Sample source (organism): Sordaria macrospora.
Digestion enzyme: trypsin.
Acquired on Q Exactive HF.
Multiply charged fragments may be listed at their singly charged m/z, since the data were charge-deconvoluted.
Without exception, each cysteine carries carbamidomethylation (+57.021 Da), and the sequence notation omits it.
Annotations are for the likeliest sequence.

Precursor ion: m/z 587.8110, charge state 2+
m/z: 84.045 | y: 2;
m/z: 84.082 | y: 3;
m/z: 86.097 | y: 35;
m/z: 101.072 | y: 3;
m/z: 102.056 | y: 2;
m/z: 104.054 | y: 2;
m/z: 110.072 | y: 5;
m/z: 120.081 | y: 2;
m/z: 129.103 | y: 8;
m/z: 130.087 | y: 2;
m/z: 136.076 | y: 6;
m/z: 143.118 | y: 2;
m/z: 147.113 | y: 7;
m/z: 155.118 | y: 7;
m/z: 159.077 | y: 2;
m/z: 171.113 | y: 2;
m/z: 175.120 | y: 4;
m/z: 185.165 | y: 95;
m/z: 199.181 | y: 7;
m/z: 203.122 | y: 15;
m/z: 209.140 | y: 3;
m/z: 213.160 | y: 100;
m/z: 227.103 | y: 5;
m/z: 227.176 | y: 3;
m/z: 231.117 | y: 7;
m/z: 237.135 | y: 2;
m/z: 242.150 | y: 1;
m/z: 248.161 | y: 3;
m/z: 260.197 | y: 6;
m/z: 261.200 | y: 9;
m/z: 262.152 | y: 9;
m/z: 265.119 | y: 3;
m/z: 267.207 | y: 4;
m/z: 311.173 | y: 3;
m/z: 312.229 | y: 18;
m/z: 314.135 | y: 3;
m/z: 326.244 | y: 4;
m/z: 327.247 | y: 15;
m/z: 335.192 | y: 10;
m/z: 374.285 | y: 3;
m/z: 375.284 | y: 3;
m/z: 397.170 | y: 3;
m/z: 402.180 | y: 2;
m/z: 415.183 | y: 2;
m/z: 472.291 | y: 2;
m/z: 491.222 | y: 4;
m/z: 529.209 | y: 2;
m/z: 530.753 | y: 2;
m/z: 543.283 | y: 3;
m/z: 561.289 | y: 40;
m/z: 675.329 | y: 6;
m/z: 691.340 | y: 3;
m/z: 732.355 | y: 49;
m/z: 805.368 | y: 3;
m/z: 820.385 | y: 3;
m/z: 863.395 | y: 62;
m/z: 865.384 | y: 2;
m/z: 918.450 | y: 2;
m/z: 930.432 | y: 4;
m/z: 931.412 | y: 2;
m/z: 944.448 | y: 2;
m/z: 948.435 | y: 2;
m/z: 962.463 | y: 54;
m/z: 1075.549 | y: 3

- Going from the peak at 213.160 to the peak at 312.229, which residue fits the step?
  The distance between the peaks is 99.069, which fits the residue mass of valine (V), 99.068.

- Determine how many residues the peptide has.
  11 residues long.

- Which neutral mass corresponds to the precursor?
  Computed: 1173.607 Da. Method: (m/z − 1.00728) × 2.

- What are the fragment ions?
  {"y(1)": 147.113, "y(2)": 248.161, "y(3)": 335.192, "y(5)": 561.289, "y(6)": 675.329, "y(7)": 732.355, "y(8)": 863.395, "y(9)": 962.463, "y(10)": 1075.549, "b(2)": 213.160, "b(3)": 312.229, "y(1)-H2O": 129.103, "y(1)-NH3": 130.087, "y(5)-H2O": 543.283, "y(9)-H2O": 944.448, "a(2)": 185.165, "internal VM-CO": 203.122, "internal PE": 227.103, "internal VM": 231.117, "internal PES": 314.135, "internal VMGN": 402.180, "internal PEST": 415.183, "imm(E-H2O)": 84.045, "imm(K-NH3)": 84.082, "imm(L/I)": 86.097, "imm(E)": 102.056, "imm(M)": 104.054}

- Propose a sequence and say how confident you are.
  VLVMGNPESTK
Estimated confidence: firm
Alternative assignments: none in contention

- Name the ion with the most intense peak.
  At m/z 213.160: b(2), corresponding to the first 2 residues (VL), charge 1+.

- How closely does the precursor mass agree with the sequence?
  The theoretical value, m/z 587.8105, yields a relative error of +0.9 ppm.

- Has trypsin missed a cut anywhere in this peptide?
  There are none.

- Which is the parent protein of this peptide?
  Uncharacterized protein (SMACR_08935, A0A8S8ZPW9), residues 28 to 38.